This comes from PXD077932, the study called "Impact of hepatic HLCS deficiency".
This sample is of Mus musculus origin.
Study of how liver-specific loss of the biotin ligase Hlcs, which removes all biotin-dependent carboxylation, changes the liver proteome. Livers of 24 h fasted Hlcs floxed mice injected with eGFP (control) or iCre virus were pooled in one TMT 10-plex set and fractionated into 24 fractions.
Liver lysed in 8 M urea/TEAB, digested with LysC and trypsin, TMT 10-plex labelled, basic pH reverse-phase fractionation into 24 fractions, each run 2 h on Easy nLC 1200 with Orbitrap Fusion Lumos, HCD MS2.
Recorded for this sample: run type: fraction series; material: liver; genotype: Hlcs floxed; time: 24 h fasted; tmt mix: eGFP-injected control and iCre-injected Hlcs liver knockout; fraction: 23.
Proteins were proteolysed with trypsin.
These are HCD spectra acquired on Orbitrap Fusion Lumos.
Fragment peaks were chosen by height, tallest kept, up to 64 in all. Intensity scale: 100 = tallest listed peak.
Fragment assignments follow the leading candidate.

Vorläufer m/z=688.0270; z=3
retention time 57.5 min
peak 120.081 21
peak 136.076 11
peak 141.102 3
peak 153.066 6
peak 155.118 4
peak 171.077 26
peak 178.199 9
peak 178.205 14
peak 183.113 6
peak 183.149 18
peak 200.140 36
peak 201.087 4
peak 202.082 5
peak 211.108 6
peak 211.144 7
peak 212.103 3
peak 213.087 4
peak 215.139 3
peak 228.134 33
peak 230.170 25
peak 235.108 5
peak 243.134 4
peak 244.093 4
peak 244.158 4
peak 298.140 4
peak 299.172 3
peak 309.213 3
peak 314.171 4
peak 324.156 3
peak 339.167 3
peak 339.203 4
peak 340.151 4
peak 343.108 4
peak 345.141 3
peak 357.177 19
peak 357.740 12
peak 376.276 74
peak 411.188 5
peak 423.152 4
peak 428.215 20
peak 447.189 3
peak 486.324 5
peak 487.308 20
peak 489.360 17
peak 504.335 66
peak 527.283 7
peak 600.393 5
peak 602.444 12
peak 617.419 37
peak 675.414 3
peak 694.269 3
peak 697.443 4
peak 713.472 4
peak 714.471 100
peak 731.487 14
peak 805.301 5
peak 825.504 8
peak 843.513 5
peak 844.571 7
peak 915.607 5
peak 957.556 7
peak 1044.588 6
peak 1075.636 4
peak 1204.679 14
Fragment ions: y1 +K(tmt) 376.276; y2 +Q 504.335; y3 +L 617.419; y3^2 309.213; y4 +P 714.471; y4^2 357.740; y5 +E 843.513; y6 +N 957.556; y7 +S 1044.588; b2 +NL 228.134; b3 +E 357.177; b4 +A 428.215; b5 +V 527.283; y2-18 486.324; y2-17 487.308; y2-17^2 244.158; y3-17 600.393; y4-17 697.443; y5-18 825.504; b2-17 211.108; b3-18 339.167; b3-17 340.151; b4-17 411.188; a2 200.140; internal PL-28 183.149; internal EA 201.087; internal SN 202.082; internal PL 211.144; internal LE-28 215.139; internal FS 235.108; internal LE 243.134; internal NE 244.093; internal AVQ 299.172; internal LEA 314.171; internal PLQ 339.203; internal QTD 345.141; imm. F 120.081; cleaved tag 230.170
What it could be: {"NLEAVQTDFSNEPLQK(tmt)": 0.99}
Modifications: a TMT 6/10/11-plex tag on K16
Formula: C87[13C]4H145N22[15N]O31
Monoisotopic mass: 2061.0581 Da
Mass error: +0.5 ppm
Intensity explained: 76%
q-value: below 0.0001
From protein: Guanine nucleotide-exchange factor SEC12 (Preb, Q9WUQ2)
Position in protein: 143-158